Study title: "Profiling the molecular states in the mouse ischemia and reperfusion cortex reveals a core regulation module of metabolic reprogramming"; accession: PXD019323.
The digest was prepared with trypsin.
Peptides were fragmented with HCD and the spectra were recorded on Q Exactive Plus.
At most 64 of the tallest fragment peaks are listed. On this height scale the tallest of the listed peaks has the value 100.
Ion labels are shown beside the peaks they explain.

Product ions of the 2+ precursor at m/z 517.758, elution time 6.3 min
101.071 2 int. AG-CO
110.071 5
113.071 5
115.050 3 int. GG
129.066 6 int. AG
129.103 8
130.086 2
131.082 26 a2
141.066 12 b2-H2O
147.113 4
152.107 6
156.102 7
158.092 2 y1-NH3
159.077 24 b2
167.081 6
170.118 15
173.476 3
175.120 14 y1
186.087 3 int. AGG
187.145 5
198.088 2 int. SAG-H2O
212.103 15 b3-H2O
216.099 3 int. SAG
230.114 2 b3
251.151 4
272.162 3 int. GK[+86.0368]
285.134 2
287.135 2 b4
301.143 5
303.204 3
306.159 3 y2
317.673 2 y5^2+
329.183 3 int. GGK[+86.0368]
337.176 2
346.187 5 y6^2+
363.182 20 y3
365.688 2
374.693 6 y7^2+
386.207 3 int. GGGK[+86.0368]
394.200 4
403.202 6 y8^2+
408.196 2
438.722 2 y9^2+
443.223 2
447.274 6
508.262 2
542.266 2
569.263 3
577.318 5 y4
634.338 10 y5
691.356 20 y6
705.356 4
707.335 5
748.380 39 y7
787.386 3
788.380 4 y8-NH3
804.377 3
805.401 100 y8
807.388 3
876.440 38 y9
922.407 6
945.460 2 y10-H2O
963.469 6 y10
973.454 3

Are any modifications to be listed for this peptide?
Yep: hydroxyisobutyrylation on K8.

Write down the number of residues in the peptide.
Its length is 11 residues.

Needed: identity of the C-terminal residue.
R, that is, arginine.

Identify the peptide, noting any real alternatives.
- ASAGGGGK[+86.0368]GMR (90%)

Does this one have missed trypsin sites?
It has none.

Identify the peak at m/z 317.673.
m/z 317.673 is assigned as y5^2+, that is, the last 5 residues (GKGMR), charge 2+.